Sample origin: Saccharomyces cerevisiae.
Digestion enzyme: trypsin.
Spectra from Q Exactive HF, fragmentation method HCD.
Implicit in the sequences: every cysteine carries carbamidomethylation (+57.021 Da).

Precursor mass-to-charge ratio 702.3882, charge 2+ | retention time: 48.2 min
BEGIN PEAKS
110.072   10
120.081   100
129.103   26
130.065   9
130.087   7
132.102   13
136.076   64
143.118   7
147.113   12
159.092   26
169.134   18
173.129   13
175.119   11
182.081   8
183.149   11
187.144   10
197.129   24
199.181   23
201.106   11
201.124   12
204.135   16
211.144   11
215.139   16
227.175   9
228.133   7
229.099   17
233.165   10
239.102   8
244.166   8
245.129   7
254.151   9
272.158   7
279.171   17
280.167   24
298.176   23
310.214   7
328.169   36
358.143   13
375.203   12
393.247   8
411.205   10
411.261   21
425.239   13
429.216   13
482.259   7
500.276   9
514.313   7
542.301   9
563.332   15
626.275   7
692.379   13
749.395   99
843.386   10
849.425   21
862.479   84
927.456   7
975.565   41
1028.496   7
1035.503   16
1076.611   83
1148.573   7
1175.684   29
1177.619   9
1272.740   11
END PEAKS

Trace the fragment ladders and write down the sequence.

Since the precursor at m/z 702.3882 has charge 2+, its neutral mass is 1402.762 Da.

y ladder from the C-terminus, baseline water + proton = 19.018:
y1 175.119: +156.101 = R
y 563.332: +388.213 = an unresolved gap
y 692.379: +129.047 = E
y 749.395: +57.016 = G
y 862.479: +113.084 = L/I
y 975.565: +113.086 = L/I
y 1076.611: +101.046 = T
y 1175.684: +99.073 = V
y 1272.740: +97.056 = P
Gap from the last y ion to MH+: 131.03 = M

The b series goes from the N-terminus, and its starting value is a proton (1.007):
b2 229.099: +228.092 = a gap consistent with D + L/I, or E + V, or M + P, or N + N
b3 328.169: +99.070 = V
b4 429.216: +101.047 = T
b5 542.301: +113.085 = L/I

What the steps support is MPVTLLGE(388.213 Da)R; they leave the rest open. Any L could be I.

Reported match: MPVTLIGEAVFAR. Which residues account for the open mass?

388.213 Da is AVFA, whose residues add up to 388.211.
Its calculated mass is 1402.764 Da, and the precursor gives 1402.762.

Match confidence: high
Explained peaks:
| m/z | ion |
|---|---|
| 120.08 | imm(F) |
| 749.40 | y7 |
| 862.48 | y8 |
| 1076.61 | y10 |
| 975.57 | y9 |
| 328.17 | b3 |
| 1175.68 | y11 |
| 280.17 | internal PVT-H2O |
| 197.13 | internal PV |
| 298.18 | internal PVT |
| 199.18 | internal LI-CO |
| 411.26 | internal PVTL |
| 169.13 | internal PV-CO |
| 229.10 | b2 |
| 215.14 | internal TL |
| 563.33 | y5 |
| 429.22 | b4 |
| 692.38 | y6 |
| 173.13 | internal VT-CO |
| 375.20 | y7++ |
| 201.12 | internal VT |
| 201.11 | a2 |
| 175.12 | y1 |
| 1272.74 | y12 |
| 411.21 | b4-H2O |
| 187.14 | internal TL-CO |
| 542.30 | b5 |
| 227.18 | internal LI |